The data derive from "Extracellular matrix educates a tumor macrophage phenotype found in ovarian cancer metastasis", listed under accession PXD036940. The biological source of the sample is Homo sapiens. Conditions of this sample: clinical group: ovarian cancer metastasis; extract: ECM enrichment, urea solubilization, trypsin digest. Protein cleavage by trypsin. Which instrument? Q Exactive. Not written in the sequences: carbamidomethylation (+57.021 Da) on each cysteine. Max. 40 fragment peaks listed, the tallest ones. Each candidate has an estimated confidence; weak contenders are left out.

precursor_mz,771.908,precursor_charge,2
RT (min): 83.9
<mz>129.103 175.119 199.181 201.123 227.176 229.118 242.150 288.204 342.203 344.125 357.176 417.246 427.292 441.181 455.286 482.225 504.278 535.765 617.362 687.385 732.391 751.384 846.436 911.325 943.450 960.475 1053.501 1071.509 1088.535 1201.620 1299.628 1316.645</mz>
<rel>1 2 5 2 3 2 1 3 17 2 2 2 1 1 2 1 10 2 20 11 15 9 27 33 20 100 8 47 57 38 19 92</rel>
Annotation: y1 at 175.119 | a2 at 199.181 | IS internal at 201.123 | b2 at 227.176 | LD internal at 229.118 | LQ internal at 242.150 | y2 at 288.204 | b3 at 342.203 | DLQ internal at 357.176 | y3 at 417.246 | a4 at 427.292 | b4 at 455.286 | y4 at 504.278 | y9-18^2+ at 535.765 | y5 at 617.362 | y6 at 732.391 | y7 at 846.436 | y8-17 at 943.450 | y8 at 960.475 | y9-17 at 1071.509 | y9 at 1088.535 | y10 at 1201.620 | y11-17 at 1299.628 | y11 at 1316.645
Ranking:
- LLDLQNNDISELR (very strong)
Mods: none; Chemical formula: C65H111N19O24; Calculated monoisotopic mass: 1541.8049 Da; Matched intensity: 88%; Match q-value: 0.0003; Protein match: Biglycan (BGN, P21810); Species: Homo sapiens; Cleavage: one end was not made by the enzyme